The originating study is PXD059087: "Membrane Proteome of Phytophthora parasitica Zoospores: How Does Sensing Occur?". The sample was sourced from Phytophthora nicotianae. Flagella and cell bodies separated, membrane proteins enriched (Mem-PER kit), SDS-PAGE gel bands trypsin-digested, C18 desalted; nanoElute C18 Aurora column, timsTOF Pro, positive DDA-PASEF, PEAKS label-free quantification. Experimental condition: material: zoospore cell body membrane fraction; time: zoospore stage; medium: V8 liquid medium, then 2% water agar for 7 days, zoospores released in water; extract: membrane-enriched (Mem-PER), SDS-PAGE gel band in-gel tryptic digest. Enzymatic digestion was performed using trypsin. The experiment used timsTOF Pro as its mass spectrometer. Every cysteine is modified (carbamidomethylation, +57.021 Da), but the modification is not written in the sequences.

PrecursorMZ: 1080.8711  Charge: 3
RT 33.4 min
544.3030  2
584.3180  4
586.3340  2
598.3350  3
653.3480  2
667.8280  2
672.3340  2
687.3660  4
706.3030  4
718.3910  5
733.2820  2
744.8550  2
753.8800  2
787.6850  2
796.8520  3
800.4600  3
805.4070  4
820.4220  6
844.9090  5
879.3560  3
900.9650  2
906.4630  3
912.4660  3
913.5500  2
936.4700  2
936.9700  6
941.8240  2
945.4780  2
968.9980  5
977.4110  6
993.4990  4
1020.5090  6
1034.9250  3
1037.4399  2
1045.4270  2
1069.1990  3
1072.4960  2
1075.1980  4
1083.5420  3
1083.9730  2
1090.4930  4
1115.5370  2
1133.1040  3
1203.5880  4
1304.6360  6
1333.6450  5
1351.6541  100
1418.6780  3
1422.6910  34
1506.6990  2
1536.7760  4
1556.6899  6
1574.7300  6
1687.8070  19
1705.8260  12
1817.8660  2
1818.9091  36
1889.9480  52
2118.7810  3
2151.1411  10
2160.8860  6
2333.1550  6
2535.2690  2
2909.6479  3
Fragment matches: 706.3030 b(9) | 718.3910 y(8) | 805.4070 y(9) | 906.4630 y(10) | 968.9980 y(22)++ | 977.4110 b(12) | 993.4990 y(11) | 1072.4960 b(13)-H2O | 1075.1980 p-NH3+++ | 1090.4930 b(13) | 1203.5880 b(14) | 1304.6360 b(15) | 1333.6450 y(15)-H2O | 1351.6541 y(15) | 1418.6780 b(17) | 1422.6910 y(16) | 1574.7300 b(19)-H2O | 1687.8070 b(20)-H2O | 1705.8260 b(20) | 1818.9091 b(21) | 1889.9480 b(22) | 2535.2690 y(28)
Peptide call: SGSSTGSAAGDVLLTGGSSLLAPSSSSTSSSAAGAVR (confidence 90%)
Mods: none | Elemental formula: C130H222N40O56 | Precursor mass error: +5.0 ppm | Intensity explained: 71% | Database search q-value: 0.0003 | Observed mass: 3239.591 Da